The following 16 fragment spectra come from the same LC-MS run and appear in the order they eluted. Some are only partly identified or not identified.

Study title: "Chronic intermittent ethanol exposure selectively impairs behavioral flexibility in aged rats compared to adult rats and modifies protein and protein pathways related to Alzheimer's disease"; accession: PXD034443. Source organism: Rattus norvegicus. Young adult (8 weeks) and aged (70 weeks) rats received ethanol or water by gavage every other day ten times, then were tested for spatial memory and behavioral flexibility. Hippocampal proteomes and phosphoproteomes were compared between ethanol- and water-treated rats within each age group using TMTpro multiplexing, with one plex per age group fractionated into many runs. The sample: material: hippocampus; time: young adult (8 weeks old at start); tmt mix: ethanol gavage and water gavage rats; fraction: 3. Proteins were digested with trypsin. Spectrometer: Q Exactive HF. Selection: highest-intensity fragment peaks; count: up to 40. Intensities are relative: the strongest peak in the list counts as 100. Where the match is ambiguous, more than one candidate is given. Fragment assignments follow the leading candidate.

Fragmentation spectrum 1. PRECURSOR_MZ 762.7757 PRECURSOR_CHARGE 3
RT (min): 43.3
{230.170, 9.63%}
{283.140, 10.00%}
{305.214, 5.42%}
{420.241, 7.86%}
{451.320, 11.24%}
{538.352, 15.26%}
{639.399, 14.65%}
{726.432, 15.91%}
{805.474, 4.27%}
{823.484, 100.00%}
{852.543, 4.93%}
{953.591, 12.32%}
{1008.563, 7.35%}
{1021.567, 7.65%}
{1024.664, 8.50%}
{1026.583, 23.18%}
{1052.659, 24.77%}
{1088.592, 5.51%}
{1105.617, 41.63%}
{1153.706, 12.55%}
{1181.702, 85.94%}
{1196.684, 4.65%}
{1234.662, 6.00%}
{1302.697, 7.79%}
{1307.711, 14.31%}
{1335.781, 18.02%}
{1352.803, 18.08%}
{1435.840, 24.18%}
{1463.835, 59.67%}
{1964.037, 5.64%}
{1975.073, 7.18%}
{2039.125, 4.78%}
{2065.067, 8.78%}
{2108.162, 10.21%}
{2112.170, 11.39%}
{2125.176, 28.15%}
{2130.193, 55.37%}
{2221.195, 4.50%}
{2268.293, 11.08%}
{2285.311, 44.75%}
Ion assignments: y1 at 451.32, y2 at 538.35, y3 at 639.40, y4 at 726.43, y5 at 823.48, y7 at 1008.56, y8 at 1105.62, y9 at 1234.66, b1 at 420.24, b2 at 852.54, b3 at 953.59, b4 at 1052.66, b5 at 1181.70, b7 at 1335.78, b8 at 1463.84, y5-H2O at 805.47, y8-NH3 at 1088.59, a4 at 1024.66, a5 at 1153.71, a8 at 1435.84, int. PGQ at 283.14, cleaved tag at 305.21
Candidates: {"(+304.21)-DK(+304.21)TVEPGQPSTSK(+304.21)": "99%"}
Observed mass: 2285.305 Da

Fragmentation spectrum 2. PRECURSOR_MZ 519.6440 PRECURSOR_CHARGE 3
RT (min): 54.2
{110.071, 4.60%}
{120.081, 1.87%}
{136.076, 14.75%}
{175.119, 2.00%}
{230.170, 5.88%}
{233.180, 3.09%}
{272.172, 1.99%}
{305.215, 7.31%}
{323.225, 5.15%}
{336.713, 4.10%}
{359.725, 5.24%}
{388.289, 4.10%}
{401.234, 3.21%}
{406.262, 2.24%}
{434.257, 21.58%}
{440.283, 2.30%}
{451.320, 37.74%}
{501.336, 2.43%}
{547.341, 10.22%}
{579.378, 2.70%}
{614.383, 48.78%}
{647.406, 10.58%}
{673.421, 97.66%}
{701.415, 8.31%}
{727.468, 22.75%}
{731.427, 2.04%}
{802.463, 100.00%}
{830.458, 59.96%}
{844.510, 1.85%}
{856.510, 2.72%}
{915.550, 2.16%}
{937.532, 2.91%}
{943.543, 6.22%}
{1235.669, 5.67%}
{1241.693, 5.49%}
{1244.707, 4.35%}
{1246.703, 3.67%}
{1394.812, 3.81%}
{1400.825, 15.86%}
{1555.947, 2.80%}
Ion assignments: y1 at 451.32, y2 at 614.38, y3 at 727.47, y4 at 856.51, b4 at 701.42, b5 at 830.46, b6 at 943.54, a4 at 673.42, a5 at 802.46, a6 at 915.55, imm(Y) at 136.08, cleaved tag at 305.22
Candidates: {"(+304.21)-IPDAEIYK(+304.21)": "99%"}
Observed mass: 1555.910 Da

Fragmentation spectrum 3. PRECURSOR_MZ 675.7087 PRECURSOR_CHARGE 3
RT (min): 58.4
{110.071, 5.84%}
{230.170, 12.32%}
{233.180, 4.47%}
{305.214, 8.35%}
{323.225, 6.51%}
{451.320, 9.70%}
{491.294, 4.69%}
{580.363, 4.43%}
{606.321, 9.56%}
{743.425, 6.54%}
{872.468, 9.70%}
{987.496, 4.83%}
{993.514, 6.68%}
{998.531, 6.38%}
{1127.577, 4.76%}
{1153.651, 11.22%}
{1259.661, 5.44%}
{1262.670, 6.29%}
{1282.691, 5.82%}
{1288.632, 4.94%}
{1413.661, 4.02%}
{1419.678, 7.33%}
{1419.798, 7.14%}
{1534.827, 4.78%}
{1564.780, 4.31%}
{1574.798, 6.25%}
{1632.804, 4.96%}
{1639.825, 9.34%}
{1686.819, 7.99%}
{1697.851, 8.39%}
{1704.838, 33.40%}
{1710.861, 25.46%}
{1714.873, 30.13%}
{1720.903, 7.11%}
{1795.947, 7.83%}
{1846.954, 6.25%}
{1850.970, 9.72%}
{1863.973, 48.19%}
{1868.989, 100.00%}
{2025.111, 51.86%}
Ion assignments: y1 at 451.32, y2 at 580.36, y3 at 743.43, y4 at 872.47, y5 at 987.50, y6 at 1419.80, y7 at 1534.83, b1 at 491.29, b2 at 606.32, b4 at 1153.65, b5 at 1282.69, b7 at 1574.80, prec at 2025.11, cleaved tag at 305.21
Candidates: {"(+304.21)-WDK(+304.21)DEYEK(+304.21)": "99%"}
Observed mass: 2024.104 Da

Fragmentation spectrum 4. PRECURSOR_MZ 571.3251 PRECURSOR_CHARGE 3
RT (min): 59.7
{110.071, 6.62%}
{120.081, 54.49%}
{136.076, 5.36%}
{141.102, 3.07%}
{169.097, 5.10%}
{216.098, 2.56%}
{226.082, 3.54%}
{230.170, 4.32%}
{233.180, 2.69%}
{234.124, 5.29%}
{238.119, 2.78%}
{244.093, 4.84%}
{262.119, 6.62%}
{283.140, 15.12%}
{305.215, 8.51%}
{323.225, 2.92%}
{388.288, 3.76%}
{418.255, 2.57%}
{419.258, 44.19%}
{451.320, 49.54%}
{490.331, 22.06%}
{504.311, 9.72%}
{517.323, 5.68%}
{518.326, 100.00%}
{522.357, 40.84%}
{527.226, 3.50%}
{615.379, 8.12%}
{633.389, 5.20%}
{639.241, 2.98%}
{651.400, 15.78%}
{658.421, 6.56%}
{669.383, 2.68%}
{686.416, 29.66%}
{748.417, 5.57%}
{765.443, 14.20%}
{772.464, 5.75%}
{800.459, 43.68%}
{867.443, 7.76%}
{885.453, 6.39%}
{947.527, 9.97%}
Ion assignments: y1 at 451.32, y2 at 522.36, y3 at 651.40, y4 at 765.44, b1 at 419.26, b2 at 518.33, b3 at 615.38, b4 at 686.42, b5 at 800.46, b6 at 947.53, y3-H2O at 633.39, y4-NH3 at 748.42, b4-NH3 at 669.38, a2 at 490.33, a4 at 658.42, a5 at 772.46, int. PA-CO at 141.10, int. PA at 169.10, int. NE-CO at 216.10, int. NE-H2O at 226.08, int. NF-CO at 234.12, int. NE at 244.09, int. NF at 262.12, int. PAN at 283.14, imm(F) at 120.08, cleaved tag at 305.22
Candidates: {"(+304.21)-NVPANFNEAK(+304.21)": "99%"}
Observed mass: 1710.953 Da

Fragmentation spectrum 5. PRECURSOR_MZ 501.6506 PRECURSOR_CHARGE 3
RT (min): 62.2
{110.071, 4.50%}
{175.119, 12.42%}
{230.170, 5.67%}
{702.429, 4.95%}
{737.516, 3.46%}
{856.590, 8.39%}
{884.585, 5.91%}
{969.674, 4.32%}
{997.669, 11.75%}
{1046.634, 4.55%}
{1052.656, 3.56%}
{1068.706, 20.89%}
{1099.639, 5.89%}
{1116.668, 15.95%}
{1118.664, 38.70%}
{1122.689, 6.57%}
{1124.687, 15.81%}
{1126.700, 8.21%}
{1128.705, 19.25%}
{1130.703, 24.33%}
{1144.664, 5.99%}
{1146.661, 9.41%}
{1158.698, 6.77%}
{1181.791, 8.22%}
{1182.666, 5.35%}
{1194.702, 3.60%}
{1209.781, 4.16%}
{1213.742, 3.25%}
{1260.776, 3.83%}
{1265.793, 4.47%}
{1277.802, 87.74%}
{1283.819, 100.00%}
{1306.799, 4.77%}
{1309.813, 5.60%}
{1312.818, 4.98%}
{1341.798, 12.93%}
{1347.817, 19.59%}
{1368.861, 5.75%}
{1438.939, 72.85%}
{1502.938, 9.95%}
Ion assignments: y1 at 175.12, b1 at 737.52, b2 at 884.59, b3 at 997.67, b4 at 1068.71, b5 at 1181.79, y6-CH4SO at 702.43, a2 at 856.59, a3 at 969.67, prec at 1502.94
Candidates: {"(+304.21)-K(+304.21)FLALM(+15.99)R": "90%"}
Observed mass: 1501.930 Da

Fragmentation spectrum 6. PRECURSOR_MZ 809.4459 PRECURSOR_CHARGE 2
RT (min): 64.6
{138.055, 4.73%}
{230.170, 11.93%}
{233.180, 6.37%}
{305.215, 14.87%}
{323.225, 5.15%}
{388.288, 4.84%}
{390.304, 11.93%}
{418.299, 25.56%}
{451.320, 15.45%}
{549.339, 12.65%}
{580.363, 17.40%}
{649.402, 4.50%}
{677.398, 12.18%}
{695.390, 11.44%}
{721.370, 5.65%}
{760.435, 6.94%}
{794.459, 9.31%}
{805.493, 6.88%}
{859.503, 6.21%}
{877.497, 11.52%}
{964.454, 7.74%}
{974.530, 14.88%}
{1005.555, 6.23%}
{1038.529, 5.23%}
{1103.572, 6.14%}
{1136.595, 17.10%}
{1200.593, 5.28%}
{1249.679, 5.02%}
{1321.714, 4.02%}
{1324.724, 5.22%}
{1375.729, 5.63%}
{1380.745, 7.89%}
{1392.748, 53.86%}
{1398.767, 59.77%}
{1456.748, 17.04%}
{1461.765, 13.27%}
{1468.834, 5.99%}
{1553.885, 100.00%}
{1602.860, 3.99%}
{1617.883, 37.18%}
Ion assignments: y1 at 451.32, y2 at 580.36, y3 at 695.39, y4 at 794.46, y7 at 1200.59, b1 at 418.30, b2 at 549.34, b3 at 677.40, b6 at 1038.53, y5-CH4SO at 877.50, y6-CH4SO at 1005.56, y7-CH4SO at 1136.60, b4-CH4SO at 760.44, b5-CH4SO at 859.50, b6-CH4SO at 974.53, b7-CH4SO at 1103.57, a1 at 390.30, a3 at 649.40, prec at 1617.88, cleaved tag at 305.22
Candidates: {"(+304.21)-IMQM(+15.99)VDEK(+304.21)": "99%"}
Observed mass: 1616.877 Da

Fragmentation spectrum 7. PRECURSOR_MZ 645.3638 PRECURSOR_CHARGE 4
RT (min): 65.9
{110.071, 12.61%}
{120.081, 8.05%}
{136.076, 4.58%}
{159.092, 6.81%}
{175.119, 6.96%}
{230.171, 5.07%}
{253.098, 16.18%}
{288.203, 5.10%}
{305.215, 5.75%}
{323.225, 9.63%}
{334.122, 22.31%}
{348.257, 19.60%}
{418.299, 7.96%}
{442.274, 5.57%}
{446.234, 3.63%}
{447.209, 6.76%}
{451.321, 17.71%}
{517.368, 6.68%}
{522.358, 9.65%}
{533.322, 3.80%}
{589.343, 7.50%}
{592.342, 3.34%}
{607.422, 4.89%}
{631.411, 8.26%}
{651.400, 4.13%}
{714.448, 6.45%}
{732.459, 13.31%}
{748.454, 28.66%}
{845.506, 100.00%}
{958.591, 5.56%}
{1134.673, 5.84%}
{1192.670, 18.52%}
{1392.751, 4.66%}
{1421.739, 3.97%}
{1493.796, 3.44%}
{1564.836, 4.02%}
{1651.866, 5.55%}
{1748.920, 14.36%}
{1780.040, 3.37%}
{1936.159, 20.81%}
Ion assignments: y1 at 175.12, y2 at 607.42, b1 at 418.30, b2 at 517.37, b3 at 631.41, b4 at 732.46, b4-H2O at 714.45, cleaved tag at 305.22
Candidates: {"(+304.21)-LVNTVPSATAEPAVDSDK(+304.21)R": "90%"}
Observed mass: 2577.426 Da

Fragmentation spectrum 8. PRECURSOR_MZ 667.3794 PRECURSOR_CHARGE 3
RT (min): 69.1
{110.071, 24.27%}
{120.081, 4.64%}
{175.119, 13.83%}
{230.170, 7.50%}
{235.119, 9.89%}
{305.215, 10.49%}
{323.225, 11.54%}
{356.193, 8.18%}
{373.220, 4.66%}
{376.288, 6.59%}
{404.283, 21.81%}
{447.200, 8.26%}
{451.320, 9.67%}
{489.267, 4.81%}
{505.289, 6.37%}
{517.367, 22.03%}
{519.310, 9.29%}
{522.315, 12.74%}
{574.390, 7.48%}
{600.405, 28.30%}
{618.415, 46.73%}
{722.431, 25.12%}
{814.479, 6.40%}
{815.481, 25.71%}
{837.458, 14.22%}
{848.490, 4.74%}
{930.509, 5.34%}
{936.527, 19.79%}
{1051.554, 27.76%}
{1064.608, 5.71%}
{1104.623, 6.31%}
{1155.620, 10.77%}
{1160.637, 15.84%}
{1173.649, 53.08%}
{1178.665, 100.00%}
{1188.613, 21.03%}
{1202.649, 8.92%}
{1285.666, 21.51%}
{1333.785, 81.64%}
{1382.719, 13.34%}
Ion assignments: y1 at 175.12, y4 at 522.32, y6 at 722.43, y7 at 837.46, y8 at 936.53, y9 at 1051.55, y10 at 1188.61, y11 at 1285.67, y12 at 1382.72, b1 at 404.28, b2 at 517.37, b3 at 618.42, b7 at 1064.61, y4-NH3 at 505.29, b3-H2O at 600.41, a1 at 376.29, int. PH at 235.12, int. PPHD at 447.20, imm(H) at 110.07, cleaved tag at 305.22
Candidates: {"(+304.21)-VLTPPHDVDSLPHLR": "99%"}
Observed mass: 1999.116 Da

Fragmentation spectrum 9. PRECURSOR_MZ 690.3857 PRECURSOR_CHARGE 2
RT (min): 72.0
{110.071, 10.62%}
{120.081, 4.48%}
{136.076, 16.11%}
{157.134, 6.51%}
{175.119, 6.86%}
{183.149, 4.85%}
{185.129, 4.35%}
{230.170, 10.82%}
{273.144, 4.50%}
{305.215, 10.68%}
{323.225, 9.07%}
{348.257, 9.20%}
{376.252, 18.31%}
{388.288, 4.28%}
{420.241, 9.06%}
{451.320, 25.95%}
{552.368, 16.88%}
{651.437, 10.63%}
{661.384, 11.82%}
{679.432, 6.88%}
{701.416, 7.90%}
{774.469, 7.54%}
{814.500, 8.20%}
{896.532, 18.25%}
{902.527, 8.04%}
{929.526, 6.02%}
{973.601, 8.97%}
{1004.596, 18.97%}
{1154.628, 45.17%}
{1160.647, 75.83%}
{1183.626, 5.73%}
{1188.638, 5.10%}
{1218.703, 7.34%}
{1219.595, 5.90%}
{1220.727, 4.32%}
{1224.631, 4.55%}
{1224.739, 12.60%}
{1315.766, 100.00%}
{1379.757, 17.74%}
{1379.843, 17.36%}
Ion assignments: y1 at 175.12, b1 at 420.24, b3 at 661.38, b4 at 774.47, b5 at 902.53, y8-CH4SO at 896.53, prec at 1379.76, cleaved tag at 305.22
Candidates: {"(+304.21)-DIQIQVM(+15.99)GR": "90%"}
Observed mass: 1378.757 Da

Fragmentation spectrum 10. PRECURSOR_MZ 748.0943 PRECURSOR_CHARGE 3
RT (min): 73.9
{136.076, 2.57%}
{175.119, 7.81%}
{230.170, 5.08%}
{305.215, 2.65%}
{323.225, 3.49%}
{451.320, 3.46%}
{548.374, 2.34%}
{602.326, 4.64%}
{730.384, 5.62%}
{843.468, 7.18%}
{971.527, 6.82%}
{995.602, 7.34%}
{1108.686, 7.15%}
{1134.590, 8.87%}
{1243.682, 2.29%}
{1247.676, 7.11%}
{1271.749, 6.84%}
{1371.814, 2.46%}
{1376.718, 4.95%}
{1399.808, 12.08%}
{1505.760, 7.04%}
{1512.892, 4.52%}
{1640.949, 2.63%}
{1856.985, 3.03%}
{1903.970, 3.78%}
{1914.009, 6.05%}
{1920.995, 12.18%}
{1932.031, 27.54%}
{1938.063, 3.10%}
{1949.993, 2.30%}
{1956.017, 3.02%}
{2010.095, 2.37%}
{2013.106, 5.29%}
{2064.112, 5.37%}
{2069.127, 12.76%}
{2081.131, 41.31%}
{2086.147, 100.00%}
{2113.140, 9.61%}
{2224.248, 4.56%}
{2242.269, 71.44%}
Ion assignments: y1 at 175.12, y5 at 602.33, y6 at 730.38, y7 at 843.47, y8 at 971.53, y9 at 1134.59, y10 at 1247.68, y11 at 1376.72, y12 at 1505.76, b3 at 995.60, b4 at 1108.69, b5 at 1271.75, b6 at 1399.81, b7 at 1512.89, b8 at 1640.95, a6 at 1371.81, prec at 2242.27, imm(Y) at 136.08, cleaved tag at 305.22
Candidates: {"(+304.21)-K(+304.21)EELYQLQGQLER": "99%"}
Observed mass: 2241.261 Da

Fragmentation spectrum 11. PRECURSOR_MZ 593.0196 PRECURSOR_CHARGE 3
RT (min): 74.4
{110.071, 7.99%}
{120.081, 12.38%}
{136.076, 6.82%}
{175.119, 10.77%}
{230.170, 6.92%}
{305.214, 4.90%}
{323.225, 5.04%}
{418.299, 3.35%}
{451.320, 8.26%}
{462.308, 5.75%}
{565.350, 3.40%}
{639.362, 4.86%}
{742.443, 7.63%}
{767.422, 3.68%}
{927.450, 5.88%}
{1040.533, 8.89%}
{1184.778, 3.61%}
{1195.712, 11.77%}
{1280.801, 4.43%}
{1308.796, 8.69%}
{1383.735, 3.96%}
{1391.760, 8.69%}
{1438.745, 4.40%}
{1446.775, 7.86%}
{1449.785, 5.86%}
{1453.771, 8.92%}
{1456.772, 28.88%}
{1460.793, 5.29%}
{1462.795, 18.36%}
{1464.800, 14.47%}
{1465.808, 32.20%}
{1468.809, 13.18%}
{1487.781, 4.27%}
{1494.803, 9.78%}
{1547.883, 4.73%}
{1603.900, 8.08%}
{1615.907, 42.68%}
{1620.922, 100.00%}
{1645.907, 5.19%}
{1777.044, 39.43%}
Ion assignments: y1 at 175.12, y5 at 639.36, y6 at 767.42, y7 at 927.45, y8 at 1040.53, b5 at 1195.71, b6 at 1308.80, a6 at 1280.80, prec at 1777.04, imm(F) at 120.08, cleaved tag at 305.21
Candidates: {"(+304.21)-K(+304.21)LC(+57.02)QGLFFR": "90%"}
Observed mass: 1776.037 Da

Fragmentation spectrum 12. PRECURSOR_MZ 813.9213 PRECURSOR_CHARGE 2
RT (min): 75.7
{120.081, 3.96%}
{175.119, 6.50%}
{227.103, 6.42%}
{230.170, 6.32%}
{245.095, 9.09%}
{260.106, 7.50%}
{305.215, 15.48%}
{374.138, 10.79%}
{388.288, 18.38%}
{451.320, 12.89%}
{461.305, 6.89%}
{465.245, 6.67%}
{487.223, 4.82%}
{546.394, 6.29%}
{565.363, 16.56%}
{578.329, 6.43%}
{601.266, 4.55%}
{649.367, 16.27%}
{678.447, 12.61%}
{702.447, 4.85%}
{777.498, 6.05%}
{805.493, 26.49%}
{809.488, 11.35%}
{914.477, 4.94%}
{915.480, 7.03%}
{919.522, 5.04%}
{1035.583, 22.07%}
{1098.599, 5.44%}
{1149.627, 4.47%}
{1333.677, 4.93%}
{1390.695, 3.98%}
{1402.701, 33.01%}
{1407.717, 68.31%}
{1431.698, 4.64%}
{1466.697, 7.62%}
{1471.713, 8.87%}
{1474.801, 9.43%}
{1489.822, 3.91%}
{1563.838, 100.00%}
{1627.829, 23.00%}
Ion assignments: y1 at 175.12, b1 at 465.25, b2 at 578.33, b3 at 649.37, y8-CH4SO at 914.48, y10-CH4SO at 1098.60, cleaved tag at 305.22
Candidates: {"(+304.21)-C(+57.02)LAPM(+15.99)MSEVIR": "55%", "(+304.21)-C(+57.02)LAPMM(+15.99)SEVIR": "35%"}
The peaks do not settle the modification site.
Observed mass: 1625.828 Da

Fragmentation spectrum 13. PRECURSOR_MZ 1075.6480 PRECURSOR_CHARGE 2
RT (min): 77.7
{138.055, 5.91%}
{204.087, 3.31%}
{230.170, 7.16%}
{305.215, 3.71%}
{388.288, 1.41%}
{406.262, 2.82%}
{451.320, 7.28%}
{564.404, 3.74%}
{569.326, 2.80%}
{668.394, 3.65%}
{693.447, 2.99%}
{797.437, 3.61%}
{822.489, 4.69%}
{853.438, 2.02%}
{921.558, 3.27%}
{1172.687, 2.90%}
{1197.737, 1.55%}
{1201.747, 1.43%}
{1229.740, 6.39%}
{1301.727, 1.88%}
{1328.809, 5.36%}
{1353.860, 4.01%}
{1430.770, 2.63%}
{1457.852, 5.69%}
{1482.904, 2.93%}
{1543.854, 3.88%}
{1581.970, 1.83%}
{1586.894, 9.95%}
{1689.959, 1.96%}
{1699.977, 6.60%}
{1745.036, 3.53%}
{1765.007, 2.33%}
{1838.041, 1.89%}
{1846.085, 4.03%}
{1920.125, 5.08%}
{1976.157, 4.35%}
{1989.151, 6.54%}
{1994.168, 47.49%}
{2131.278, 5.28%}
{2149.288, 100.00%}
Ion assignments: y1 at 451.32, y2 at 564.40, y3 at 693.45, y4 at 822.49, y5 at 921.56, y6 at 1353.86, y7 at 1482.90, y8 at 1581.97, y9 at 1745.04, b1 at 406.26, b2 at 569.33, b3 at 668.39, b4 at 797.44, b5 at 1229.74, b6 at 1328.81, b7 at 1457.85, b8 at 1586.89, b9 at 1699.98, a5 at 1201.75, cleaved tag at 305.22
Candidates: {"(+304.21)-TYVEK(+304.21)VEELK(+304.21)": "99%"}
Observed mass: 2149.281 Da

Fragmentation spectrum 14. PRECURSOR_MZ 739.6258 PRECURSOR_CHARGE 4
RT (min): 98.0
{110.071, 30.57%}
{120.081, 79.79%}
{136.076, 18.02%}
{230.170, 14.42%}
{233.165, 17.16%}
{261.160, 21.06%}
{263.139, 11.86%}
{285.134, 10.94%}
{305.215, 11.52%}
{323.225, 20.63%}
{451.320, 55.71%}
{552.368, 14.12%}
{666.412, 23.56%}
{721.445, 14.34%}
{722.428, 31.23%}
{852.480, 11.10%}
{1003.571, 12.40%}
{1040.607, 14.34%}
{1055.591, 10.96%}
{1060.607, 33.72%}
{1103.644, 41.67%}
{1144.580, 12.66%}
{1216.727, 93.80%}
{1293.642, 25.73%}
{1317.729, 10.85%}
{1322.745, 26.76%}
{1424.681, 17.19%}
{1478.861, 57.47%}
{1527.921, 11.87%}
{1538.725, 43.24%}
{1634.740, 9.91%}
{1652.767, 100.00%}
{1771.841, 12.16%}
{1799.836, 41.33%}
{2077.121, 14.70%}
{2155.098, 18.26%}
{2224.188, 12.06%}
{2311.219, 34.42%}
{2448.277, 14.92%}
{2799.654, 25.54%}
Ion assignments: y1 at 451.32, y3 at 666.41, b8 at 1293.64, b9 at 1424.68, b10 at 1538.73, b11 at 1652.77, b12 at 1799.84, a12 at 1771.84, imm(F) at 120.08, cleaved tag at 305.22
Candidates: {"(+304.21)-NRPDEFTEMNNFIETFSQK(+304.21)": "90%"}
Observed mass: 2954.474 Da

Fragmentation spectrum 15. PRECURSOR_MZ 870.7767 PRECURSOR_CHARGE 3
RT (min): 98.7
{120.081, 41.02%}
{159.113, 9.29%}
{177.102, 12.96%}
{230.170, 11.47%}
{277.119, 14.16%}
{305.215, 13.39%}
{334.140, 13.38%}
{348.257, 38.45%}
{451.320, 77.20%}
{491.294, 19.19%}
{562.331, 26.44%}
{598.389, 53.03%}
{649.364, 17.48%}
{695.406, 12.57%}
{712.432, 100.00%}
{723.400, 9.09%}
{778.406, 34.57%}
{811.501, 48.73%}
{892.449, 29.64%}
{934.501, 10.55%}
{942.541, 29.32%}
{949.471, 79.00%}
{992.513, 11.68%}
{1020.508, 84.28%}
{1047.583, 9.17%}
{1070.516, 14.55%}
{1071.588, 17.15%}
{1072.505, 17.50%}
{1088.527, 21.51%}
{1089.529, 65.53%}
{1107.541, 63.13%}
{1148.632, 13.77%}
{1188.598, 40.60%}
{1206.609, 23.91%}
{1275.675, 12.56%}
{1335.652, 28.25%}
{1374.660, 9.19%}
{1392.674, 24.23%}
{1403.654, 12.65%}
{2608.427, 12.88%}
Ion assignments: y1 at 451.32, y2 at 598.39, y3 at 712.43, y4 at 811.50, y5 at 942.54, y6 at 1071.59, y8 at 1275.68, b1 at 491.29, b2 at 562.33, b3 at 649.36, b4 at 778.41, b5 at 892.45, b6 at 949.47, b7 at 1020.51, b8 at 1107.54, b9 at 1206.61, b10 at 1335.65, b11 at 1392.67, y3-NH3 at 695.41, b8-H2O at 1089.53, b9-H2O at 1188.60, b11-H2O at 1374.66, a7 at 992.51, int. FE at 277.12, int. EGF at 334.14, imm(F) at 120.08, cleaved tag at 305.22
Candidates: {"(+304.21)-WASENGASVEGFEMVNFK(+304.21)": "99%"}
Observed mass: 2609.308 Da

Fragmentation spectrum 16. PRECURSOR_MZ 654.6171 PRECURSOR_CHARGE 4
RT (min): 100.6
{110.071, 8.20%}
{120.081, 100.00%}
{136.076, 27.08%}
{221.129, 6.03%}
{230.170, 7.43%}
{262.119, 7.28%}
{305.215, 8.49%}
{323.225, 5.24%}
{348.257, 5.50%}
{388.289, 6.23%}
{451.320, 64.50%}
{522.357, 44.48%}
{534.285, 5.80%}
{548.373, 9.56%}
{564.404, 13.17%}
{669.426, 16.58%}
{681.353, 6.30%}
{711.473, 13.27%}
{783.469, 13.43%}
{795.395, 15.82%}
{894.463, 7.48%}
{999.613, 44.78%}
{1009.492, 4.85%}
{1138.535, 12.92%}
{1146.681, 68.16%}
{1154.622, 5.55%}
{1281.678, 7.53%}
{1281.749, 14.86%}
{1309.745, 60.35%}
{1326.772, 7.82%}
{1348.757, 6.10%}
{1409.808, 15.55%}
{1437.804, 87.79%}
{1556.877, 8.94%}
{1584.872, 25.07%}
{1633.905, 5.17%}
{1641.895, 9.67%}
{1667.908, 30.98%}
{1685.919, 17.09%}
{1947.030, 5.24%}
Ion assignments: y1 at 451.32, y2 at 522.36, y3 at 669.43, y4 at 783.47, b3 at 999.61, b4 at 1146.68, b5 at 1309.75, b6 at 1437.80, b7 at 1584.87, b8 at 1685.92, b10 at 1947.03, b8-H2O at 1667.91, a5 at 1281.75, a6 at 1409.81, a7 at 1556.88, int. FN at 262.12, imm(F) at 120.08, imm(Y) at 136.08, cleaved tag at 305.22
Candidates: {"(+304.21)-FK(+304.21)DFYQFTFNFAK(+304.21)": "99%"}
Observed mass: 2614.439 Da